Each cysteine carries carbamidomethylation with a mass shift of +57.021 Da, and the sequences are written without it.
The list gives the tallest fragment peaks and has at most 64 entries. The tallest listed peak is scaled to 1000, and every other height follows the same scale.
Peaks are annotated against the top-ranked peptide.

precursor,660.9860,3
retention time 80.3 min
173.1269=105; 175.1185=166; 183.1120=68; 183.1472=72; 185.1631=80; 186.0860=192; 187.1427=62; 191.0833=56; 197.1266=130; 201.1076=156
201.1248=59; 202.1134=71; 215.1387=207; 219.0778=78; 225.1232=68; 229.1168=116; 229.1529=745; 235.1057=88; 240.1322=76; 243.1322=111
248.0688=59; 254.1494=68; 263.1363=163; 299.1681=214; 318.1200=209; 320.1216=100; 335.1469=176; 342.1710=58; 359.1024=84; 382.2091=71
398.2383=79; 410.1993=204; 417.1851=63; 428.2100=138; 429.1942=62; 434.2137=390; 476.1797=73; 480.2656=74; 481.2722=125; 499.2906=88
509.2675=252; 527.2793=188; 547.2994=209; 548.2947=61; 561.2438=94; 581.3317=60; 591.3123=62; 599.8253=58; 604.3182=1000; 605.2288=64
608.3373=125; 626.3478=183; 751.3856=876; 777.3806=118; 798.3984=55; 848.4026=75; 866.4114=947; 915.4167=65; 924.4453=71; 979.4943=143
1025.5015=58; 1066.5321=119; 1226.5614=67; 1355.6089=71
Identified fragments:
y1	175.1185
internal-GQ	186.0860
a2	215.1387
b2-H2O	225.1232
internal-VE	229.1168
b2	243.1322
internal-CS	248.0688
internal-LGQ	299.1681
y2-NH3	318.1200
internal-DFG	320.1216
y2	335.1469
internal-LGQV	398.2383
b4-H2O	410.1993
y3-NH3	417.1851
b4	428.2100
y3	434.2137
internal-VECS	476.1797
b5-H2O	509.2675
b5	527.2793
y4	547.2994
y5	604.3182
b6-H2O	608.3373
b6	626.3478
y6	751.3856
y13++	777.3806
y7-H2O	848.4026
y7	866.4114
b8	915.4167
y8	979.4943
y9	1066.5321
y10	1226.5614
y11	1355.6089
Peptide call: ELGQVVECSLDFGLVCR
ID confidence: near certain, 99%
Alternative assignments: none found
Modifications: only the fixed ones | Formula: C84H137N23O28S2 | Monoisotopic mass: 1979.9445 Da | Error: -4.2 ppm | Share of listed intensity explained: 68% | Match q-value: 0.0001 | Taxon: Homo sapiens | Order taken from the database: E1-L2, G3-Q4

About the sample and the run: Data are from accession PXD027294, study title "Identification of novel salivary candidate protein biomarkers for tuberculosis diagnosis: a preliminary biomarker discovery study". Origin (species): Homo sapiens. Sample conditions: material: saliva. The protein sample was treated with trypsin for digestion. The fragmentation method was HCD, and the measurements were made on Q Exactive.